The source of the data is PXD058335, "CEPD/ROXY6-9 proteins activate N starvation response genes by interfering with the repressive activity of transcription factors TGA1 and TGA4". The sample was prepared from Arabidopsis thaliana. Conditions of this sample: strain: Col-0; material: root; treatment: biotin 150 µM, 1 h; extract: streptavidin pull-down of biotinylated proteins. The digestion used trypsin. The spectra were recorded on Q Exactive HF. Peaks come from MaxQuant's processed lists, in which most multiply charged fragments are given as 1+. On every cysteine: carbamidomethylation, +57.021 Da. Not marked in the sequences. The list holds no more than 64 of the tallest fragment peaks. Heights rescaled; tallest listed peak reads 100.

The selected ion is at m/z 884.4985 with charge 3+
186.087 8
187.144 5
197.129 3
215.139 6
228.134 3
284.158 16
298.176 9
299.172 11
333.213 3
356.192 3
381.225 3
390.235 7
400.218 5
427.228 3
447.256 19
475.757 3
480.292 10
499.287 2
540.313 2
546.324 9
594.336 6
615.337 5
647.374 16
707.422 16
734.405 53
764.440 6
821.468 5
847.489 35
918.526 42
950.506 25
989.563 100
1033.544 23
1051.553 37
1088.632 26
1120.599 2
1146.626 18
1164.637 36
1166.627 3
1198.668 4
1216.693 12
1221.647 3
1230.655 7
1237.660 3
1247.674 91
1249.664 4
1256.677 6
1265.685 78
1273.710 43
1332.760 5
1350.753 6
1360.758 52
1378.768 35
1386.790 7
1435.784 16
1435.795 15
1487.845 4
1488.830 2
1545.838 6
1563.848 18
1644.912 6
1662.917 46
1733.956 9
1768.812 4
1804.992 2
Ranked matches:
1) (fo)-RPVVNLGGETLTIGQVAAISTVGGSVK (uncertain)
Labelled peaks:
m/z 186.087: GQ internal
m/z 187.144: TL-CO internal
m/z 197.129: PV internal
m/z 215.139: TL internal
m/z 228.134: NL internal
m/z 299.172: IGQ internal
m/z 333.213: y3
m/z 356.192: GQVA internal
m/z 381.225: b3
m/z 390.235: y4
m/z 400.218: TIGQ internal
m/z 447.256: y5
m/z 475.757: b9(2+)
m/z 480.292: b4
m/z 546.324: y6
m/z 594.336: b5
m/z 647.374: y7
m/z 707.422: b6
m/z 734.405: y8
m/z 764.440: b7
m/z 821.468: b8
m/z 847.489: y9
m/z 918.526: y10
m/z 950.506: b9
m/z 989.563: y11
m/z 1033.544: b10-H2O
m/z 1051.553: b10
m/z 1088.632: y12
m/z 1146.626: b11-H2O
m/z 1164.637: b11
m/z 1216.693: y13
m/z 1247.674: b12-H2O
m/z 1256.677: y14-NH3
m/z 1265.685: b12
m/z 1273.710: y14
m/z 1360.758: b13-H2O
m/z 1378.768: b13
m/z 1386.790: y15
m/z 1435.795: b14
m/z 1487.845: y16
m/z 1545.838: b15-H2O
m/z 1563.848: b15
m/z 1644.912: b16-H2O
m/z 1662.917: b16
m/z 1733.956: b17
m/z 1804.992: b18